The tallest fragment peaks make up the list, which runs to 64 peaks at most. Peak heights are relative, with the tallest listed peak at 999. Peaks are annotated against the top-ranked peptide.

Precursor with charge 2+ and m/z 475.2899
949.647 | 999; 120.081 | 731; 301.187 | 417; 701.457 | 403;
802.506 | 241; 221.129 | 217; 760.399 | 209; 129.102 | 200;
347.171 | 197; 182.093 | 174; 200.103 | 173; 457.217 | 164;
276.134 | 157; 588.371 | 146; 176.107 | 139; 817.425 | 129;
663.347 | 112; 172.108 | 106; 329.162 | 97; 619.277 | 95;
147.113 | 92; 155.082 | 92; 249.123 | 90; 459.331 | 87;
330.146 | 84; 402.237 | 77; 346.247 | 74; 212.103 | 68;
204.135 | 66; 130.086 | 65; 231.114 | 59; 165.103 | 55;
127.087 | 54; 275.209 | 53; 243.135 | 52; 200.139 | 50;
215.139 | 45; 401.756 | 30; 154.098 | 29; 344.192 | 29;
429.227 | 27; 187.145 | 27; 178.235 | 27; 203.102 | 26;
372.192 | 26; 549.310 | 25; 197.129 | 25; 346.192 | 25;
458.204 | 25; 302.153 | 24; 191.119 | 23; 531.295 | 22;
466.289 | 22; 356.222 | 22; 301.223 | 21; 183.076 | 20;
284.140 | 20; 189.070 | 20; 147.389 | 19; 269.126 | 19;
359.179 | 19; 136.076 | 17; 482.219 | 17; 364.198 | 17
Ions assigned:
  147.11 y1 +K
  275.21 y2 +K
  346.25 y3 +A
  459.33 y4 +L
  588.37 y5 +E
  701.46 y6 +L
  802.51 y7 +T
  401.76 y7(2+)
  249.12 b2 +FT
  402.24 b7(2+)
  129.10 y1-H2O
  130.09 y1-NH3
  231.11 b2-H2O
  221.13 a2
  466.29 precursor-H2O(2+)
  356.22 int(LEL)
  120.08 Imm-F
First choice: FTLELAKK [confident]
Mods: none
Molecular formula: C45H76N10O12
Calculated mass: 948.5644 Da
Share of listed intensity explained: 38%
Cleavages seen: 7 of 7
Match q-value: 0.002
Measured neutral mass: 948.565 Da
Order not fixed by the main ion series: none

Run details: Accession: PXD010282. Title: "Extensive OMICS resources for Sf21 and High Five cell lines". The study's record names Spodoptera frugiperda and Trichoplusia ni. Sample conditions: strain: High Five; material: cells; extract: tryptic peptides, high pH reversed-phase prefractionated; method: MaxQuant Andromeda peak list, HCD FTMS. Protease for the digest: trypsin. Fragments with a clear isotope pattern were recalculated as singly charged ions.